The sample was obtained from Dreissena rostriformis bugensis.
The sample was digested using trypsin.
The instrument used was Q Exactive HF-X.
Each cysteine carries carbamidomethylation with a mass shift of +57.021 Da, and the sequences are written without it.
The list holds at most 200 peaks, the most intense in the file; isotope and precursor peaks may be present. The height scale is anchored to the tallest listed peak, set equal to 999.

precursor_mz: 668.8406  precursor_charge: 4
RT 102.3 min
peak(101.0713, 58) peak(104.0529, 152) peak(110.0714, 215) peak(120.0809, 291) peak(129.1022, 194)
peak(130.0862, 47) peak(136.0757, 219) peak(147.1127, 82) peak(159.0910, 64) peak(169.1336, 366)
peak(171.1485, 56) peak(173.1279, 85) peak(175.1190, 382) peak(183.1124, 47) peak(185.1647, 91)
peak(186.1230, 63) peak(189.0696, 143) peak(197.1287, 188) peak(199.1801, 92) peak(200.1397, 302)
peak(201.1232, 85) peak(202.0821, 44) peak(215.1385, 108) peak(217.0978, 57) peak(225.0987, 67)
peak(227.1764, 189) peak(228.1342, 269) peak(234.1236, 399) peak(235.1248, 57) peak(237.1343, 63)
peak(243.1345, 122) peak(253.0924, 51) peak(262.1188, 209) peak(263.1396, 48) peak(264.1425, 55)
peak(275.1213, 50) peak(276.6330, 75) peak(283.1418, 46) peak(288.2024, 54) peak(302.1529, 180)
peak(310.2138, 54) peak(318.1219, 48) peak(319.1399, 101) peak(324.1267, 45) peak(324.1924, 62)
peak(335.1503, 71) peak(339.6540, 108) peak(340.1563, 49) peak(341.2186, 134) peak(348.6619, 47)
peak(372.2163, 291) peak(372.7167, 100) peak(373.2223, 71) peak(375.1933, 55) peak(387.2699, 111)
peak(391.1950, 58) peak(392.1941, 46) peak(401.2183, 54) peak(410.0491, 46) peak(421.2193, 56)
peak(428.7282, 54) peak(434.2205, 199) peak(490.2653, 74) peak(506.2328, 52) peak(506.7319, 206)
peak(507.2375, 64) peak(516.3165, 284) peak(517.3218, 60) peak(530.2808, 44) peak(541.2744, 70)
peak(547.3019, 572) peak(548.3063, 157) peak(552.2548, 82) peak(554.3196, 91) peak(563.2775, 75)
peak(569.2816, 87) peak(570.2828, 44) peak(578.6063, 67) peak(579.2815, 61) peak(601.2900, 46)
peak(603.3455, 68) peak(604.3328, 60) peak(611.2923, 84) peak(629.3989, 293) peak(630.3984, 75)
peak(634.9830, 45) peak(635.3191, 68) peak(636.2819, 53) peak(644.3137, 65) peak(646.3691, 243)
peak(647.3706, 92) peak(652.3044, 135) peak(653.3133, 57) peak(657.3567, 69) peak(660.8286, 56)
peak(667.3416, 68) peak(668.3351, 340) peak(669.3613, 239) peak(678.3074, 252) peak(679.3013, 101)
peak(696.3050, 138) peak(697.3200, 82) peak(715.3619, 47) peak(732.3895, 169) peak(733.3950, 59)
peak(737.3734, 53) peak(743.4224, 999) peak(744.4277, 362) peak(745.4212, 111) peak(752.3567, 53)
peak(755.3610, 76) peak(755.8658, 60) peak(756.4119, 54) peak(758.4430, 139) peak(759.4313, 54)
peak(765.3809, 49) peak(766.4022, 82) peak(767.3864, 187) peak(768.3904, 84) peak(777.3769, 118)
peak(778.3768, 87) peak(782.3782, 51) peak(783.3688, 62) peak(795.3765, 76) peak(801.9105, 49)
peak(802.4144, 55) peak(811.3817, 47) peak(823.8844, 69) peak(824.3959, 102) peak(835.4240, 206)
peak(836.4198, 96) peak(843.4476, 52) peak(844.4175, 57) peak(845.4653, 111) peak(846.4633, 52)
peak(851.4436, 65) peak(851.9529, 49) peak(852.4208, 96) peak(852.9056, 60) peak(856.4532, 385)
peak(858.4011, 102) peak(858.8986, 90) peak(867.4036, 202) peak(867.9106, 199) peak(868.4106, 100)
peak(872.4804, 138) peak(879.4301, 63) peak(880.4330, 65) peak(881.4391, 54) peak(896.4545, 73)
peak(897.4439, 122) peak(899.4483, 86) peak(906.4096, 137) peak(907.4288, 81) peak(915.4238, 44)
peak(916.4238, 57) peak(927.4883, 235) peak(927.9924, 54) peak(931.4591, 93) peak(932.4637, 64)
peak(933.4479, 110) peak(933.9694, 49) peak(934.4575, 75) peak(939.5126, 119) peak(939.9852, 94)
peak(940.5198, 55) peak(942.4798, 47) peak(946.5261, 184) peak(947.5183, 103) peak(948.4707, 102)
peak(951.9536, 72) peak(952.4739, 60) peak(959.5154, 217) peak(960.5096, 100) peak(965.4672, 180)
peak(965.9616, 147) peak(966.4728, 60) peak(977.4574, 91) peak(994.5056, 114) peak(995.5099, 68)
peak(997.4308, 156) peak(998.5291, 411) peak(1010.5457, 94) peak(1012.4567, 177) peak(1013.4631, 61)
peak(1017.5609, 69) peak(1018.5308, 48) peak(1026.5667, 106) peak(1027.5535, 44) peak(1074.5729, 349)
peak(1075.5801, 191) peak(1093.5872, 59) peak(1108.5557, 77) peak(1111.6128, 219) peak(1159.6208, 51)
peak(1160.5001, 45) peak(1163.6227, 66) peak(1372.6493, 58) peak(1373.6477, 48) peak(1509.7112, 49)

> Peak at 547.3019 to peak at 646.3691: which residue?
The spacing comes out at 99.0672. That corresponds to valine (V), residue mass 99.0684.

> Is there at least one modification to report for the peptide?
Yes. To be listed: oxidation on M4.

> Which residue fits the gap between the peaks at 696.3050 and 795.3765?
The residue mass of valine (V) is 99.0684, which matches the gap of 99.0715.

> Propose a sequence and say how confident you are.
* RTFM(+15.99)GSVSDYVLHHSPVPVLVCR: near certain, 99%

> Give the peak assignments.
y6 at 743.4224, y4 at 547.3019, y1 at 175.1190, y6 isotope at 744.4277, y6 2+ at 372.2163, imm. F at 120.0809, b6-H2O at 678.3074, y5 at 646.3691, imm. Y at 136.0757, imm. H at 110.0714, b15 2+ at 867.4036, y3 at 434.2205, b15 2+ isotope at 867.9106, a7 at 767.3864, b17 2+ at 965.4672, y4 isotope at 548.3063, b9 at 997.4308, imm. M at 104.0529, b17 2+ isotope at 965.9616, b6 at 696.3050, b7-H2O at 777.3769, b6-H2O 2+ at 339.6540, y9 at 1026.5667, b15-H2O 2+ at 858.4011, y6 2+ isotope at 372.7167, b15 2+ 2nd isotope at 868.4106, y5 isotope at 647.3706, b15-H2O 2+ isotope at 858.8986, b7-H2O isotope at 778.3768, a7 isotope at 768.3904, b4 at 552.2548, b16-NH3 2+ at 907.4288, b13 2+ at 755.3610, b7 at 795.3765, b4 2+ at 276.6330, y2 at 335.1503, y6 2+ 2nd isotope at 373.2223, b14 2+ at 823.8844, b15 3+ at 578.6063, y10 at 1163.6227, b13 2+ isotope at 755.8658, b12 at 1372.6493, int(HSPV) at 421.2193, int(PVL) at 310.2138, b13 at 1509.7112, b6-H2O 2+ isotope at 340.1563, b12 isotope at 1373.6477, y2-NH3 at 318.1219, b6 2+ at 348.6619, b10 at 1160.5001, y4-NH3 at 530.2808

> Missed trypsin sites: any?
Missed sites: 1, after R1.

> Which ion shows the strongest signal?
The peak at m/z 743.4224 is y6: the last 6 residues (PVLVCR), charge 1+.

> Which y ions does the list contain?
y1, y2, y3, y4, y5, y6, y9 and y10.

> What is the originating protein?
UspA domain-containing protein (DPMN_016795, A0A9D4S5V4, Dreissena polymorpha), residues 136 to 158.